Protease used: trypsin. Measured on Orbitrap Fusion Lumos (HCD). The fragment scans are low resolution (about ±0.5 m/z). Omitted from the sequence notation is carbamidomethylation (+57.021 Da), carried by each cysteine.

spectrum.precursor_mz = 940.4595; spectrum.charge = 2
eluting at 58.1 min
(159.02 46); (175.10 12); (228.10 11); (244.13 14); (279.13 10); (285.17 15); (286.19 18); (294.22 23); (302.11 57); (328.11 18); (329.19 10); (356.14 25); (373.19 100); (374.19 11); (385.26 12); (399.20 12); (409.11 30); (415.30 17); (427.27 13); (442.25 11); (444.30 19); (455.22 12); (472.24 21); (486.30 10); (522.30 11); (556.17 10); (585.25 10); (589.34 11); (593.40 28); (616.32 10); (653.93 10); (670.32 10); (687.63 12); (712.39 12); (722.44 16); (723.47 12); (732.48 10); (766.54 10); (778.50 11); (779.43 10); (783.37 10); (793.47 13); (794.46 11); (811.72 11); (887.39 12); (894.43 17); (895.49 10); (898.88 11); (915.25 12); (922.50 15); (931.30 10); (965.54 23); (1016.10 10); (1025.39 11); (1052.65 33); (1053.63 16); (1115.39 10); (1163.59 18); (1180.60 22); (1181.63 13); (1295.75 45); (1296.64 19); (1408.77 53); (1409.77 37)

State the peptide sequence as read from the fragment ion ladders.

At charge 2+, a precursor m/z of 940.4595 gives a neutral mass of 1878.904 Da.

y series, C-terminal residue first, counted from water plus a proton (19.018):
y2 294.22: +275.20 = a mass that would fit C(+57.02) + D, or F + K/Q, or K/Q + M(+15.99)
y3 409.11: +114.89 = D
y4 522.30: +113.19 = L/I
y5 593.40: +71.10 = A
y6 722.44: +129.04 = E
y7 793.47: +71.03 = A
y8 894.43: +100.96 = T
y9 965.54: +71.11 = A
y10 1052.65: +87.11 = S
y11 1180.60: +127.95 = K/Q
y12 1295.75: +115.15 = D
y13 1408.77: +113.02 = L/I
From the last y ion to the intact peptide (MH+): 471.14 = unidentified residues

The b ladder begins at 1.007 (a proton) and is read from the N-terminus:
b2 302.11: +301.10 = a mass that would fit D + W
b3 373.19: +71.08 = A
b4 472.24: +99.05 = V
b5 585.25: +113.01 = L/I

Result: <301.10>AVLD(K/Q)SATAEALD<275.20>, incomplete where a mass is shown. Any L could be I.

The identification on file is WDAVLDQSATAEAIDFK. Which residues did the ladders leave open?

The gap of 301.10 is WD, calculated 301.106.
The gap of 275.20 is FK, calculated 275.163.
Calculated mass 1878.900 Da; observed 1878.904 Da.

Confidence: 99%
Explained peaks: y2 294.22; b2 302.11; b3 373.19; b3 isotope 374.19; y3 409.11; a4 444.30; b4 472.24; y4 522.30; b5 585.25; y5 593.40; y6 722.44; y7 793.47; y8 894.43; y8 isotope 895.49; y9 965.54; y10 1052.65; y10 isotope 1053.63; y11-NH3 1163.59; y11 1180.60; y11 isotope 1181.63; y12 1295.75; y12 isotope 1296.64; y13 1408.77; y13 isotope 1409.77